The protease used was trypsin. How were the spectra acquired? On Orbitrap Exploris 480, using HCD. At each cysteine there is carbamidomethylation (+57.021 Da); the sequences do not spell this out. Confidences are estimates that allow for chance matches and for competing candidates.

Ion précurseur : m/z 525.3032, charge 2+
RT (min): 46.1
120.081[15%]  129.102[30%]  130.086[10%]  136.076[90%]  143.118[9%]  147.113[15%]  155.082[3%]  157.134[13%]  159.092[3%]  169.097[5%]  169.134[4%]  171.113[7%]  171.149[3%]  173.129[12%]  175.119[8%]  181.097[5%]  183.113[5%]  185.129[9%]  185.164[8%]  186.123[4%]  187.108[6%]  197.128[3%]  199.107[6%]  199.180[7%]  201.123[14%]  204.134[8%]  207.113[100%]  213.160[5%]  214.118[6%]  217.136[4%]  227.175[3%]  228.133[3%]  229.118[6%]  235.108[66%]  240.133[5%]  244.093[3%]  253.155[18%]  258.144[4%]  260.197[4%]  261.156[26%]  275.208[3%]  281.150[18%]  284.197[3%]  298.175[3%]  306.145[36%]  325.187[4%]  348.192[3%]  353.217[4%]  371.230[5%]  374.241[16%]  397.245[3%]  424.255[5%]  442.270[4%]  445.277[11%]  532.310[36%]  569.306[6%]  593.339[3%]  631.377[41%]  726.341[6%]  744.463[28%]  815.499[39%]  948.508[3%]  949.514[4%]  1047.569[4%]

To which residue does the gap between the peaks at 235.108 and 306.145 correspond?
Here the gap is 71.037, a match for alanine (A) with its residue mass of 71.037.

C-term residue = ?
Lysine, i.e. K.

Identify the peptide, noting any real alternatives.
1. AYALVSALGGK (prob. 0.99)

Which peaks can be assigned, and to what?
207.11 = a2, 136.08 = imm(Y), 235.11 = b2, 631.38 = y7, 815.50 = y9, 532.31 = y6, 306.15 = b3, 129.10 = y1-18, 744.46 = y8, 261.16 = y3, 374.24 = y4, 147.11 = y1, 157.13 = internal AL-28, 445.28 = y5, 130.09 = y1-17, 143.12 = internal LG-28, 185.13 = internal AL, 185.16 = internal LV-28, 204.13 = y2, 171.11 = internal LG, 187.11 = y2-17, 213.16 = internal LV, 371.23 = internal ALVS, 258.14 = y6-17^2, 186.12 = y2-18, 284.20 = internal ALV, 228.13 = internal LGG, 348.19 = internal YAL